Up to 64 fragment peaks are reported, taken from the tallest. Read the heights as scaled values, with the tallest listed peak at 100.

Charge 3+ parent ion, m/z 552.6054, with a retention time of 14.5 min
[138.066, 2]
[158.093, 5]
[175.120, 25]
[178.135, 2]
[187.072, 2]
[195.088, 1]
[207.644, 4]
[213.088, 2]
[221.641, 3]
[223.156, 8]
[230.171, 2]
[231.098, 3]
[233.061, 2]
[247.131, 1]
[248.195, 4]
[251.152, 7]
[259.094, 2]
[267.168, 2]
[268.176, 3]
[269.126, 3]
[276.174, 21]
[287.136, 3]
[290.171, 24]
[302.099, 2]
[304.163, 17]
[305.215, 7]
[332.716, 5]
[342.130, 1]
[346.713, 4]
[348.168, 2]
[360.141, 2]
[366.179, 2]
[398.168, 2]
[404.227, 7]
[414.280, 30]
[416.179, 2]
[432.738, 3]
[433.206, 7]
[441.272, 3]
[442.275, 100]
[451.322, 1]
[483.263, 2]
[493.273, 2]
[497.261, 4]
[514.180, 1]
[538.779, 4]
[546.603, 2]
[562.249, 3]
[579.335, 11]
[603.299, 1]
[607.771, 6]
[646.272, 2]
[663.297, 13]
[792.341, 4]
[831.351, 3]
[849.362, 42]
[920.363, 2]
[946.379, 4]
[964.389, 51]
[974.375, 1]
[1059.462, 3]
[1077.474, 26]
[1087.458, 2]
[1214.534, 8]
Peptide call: (+304.21)-HHLDGETEEER
Match confidence: firm
Lower-ranked matches: none found
Molecular formula: C62[13C]7H107N19[15N]2O26
Calculated monoisotopic mass: 1654.7872 Da
Error: +4.3 ppm
Matched intensity: 86%
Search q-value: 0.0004
Ions assigned:
y1-NH3 158.093
y1 175.120
internal GE 187.072
internal ET-H2O 213.088
b1^2 221.641
internal HL-CO 223.156
internal ET 231.098
internal HL 251.152
internal EE 259.094
y2-NH3 287.136
b2^2 290.171
internal DGE 302.099
y2 304.163
intact tag 305.215
internal ETE-H2O 342.130
b3^2 346.713
internal ETE 360.141
internal HLD 366.179
b4^2 404.227
a1 414.280
y3-NH3 416.179
b5^2 432.738
y3 433.206
b1 442.275
b6^2 497.261
b7-H2O^2 538.779
precursor-H2O^3 546.603
y4 562.249
b2 579.335
b8-H2O^2 603.299
y10^2 607.771
y5-NH3 646.272
y5 663.297
y6 792.341
y7-H2O 831.351
y7 849.362
y8-H2O 946.379
y8 964.389
y9-H2O 1059.462
y9 1077.474
y10 1214.534

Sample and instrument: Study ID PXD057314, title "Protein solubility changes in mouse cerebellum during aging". Sample species: Mus musculus. The sample: run type: fraction series; material: cerebellum; fraction: 20. Peptides were produced with trypsin as the protease. Tandem mass spectra were obtained on Orbitrap Exploris 480 by means of HCD fragmentation.